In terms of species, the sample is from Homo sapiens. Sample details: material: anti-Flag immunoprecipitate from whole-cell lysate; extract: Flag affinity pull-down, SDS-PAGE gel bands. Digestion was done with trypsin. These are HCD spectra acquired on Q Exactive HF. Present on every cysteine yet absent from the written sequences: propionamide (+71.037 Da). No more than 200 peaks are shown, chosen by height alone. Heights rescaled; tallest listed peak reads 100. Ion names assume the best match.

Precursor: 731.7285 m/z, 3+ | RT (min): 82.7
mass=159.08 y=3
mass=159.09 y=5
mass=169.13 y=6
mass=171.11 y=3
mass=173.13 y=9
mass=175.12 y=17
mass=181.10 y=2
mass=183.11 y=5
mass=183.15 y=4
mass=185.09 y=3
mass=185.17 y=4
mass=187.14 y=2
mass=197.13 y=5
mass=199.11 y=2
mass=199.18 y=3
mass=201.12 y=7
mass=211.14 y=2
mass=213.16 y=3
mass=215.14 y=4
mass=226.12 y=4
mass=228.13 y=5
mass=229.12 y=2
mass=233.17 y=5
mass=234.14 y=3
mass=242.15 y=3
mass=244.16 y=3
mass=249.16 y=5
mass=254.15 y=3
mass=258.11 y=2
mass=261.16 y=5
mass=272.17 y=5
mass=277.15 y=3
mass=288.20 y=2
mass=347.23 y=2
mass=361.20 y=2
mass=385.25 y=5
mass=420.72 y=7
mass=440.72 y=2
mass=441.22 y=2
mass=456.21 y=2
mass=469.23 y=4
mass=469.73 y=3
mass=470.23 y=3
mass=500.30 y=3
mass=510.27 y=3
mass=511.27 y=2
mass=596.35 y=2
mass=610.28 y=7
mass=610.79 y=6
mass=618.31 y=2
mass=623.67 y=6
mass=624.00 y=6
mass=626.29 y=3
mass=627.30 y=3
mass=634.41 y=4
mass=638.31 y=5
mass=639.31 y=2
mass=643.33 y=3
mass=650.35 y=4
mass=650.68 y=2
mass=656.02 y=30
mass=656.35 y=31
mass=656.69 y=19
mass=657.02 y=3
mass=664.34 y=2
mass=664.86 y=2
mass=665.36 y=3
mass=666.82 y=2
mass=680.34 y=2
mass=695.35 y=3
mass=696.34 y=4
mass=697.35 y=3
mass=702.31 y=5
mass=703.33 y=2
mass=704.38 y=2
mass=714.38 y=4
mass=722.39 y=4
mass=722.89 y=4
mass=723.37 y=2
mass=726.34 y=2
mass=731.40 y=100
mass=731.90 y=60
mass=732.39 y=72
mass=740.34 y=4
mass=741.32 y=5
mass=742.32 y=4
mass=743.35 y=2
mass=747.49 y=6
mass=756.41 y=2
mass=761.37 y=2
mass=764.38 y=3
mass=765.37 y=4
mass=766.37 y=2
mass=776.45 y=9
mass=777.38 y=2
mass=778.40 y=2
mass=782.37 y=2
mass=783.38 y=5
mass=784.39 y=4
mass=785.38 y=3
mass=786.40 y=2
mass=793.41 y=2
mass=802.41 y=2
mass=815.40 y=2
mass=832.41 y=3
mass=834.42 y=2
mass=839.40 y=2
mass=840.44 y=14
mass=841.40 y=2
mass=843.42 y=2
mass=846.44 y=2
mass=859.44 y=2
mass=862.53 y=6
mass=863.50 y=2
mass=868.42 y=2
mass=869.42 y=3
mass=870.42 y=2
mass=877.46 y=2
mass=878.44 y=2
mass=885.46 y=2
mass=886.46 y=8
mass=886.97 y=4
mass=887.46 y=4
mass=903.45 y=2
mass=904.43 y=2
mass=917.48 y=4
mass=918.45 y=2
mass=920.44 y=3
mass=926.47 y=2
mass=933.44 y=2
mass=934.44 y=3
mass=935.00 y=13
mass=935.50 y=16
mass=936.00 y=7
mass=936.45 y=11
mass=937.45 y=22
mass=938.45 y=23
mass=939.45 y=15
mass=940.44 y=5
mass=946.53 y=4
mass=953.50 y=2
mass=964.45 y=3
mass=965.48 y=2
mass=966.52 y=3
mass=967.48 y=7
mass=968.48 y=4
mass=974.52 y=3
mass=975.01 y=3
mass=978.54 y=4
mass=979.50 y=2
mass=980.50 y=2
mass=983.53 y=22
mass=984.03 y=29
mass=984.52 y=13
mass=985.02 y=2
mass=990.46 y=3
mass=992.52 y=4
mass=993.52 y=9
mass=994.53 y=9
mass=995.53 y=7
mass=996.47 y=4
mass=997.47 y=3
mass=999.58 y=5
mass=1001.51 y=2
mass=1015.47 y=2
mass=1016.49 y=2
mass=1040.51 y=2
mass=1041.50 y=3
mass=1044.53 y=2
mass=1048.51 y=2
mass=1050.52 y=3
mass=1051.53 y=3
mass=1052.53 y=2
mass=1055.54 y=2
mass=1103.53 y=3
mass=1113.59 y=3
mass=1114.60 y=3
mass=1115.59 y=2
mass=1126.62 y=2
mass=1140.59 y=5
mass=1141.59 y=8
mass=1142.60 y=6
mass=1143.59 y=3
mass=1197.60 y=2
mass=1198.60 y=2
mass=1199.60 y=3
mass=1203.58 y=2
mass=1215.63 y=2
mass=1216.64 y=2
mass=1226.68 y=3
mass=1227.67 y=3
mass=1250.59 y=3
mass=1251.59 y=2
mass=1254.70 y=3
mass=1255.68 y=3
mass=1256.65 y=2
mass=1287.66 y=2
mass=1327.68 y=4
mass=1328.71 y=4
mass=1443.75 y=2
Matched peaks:
y1 175.12
b3 228.13
y8(2+) 500.30
y5 634.41
y17(3+) 656.02
y17(3+) isotope 656.35
y17(3+) 2nd isotope 656.69
y17(3+) 3rd isotope 657.02
y12(2+) 722.39
y12(2+) isotope 722.89
y6 747.49
y13(2+) 786.40
y7 862.53
y15-H2O(2+) 877.46
y15(2+) 886.46
y16-NH3(2+) 926.47
y16(2+) 935.00
y16(2+) isotope 935.50
y16(2+) 2nd isotope 936.00
y17-H2O(2+) 974.52
b10 978.54
y17(2+) 983.53
y17(2+) isotope 984.03
y17(2+) 2nd isotope 984.52
y8 999.58
b19-NH3(2+) 1001.51
y9 1114.60
y10 1215.63
y10 isotope 1216.64
y11 1328.71
y12 1443.75
Candidate: GAVPPSIQDLTDHDLFAIKR
Reliability: confident, 99%
Formula: C98H157N27O30
Precursor mass error: +2.1 ppm
Matched intensity: 24%
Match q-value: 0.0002
From protein: Splicing factor, arginine/serine-rich 19 (SCAF1, Q9H7N4)
Location: 684-703
Protein's organism: Homo sapiens
Precursor neutral mass: 2192.164 Da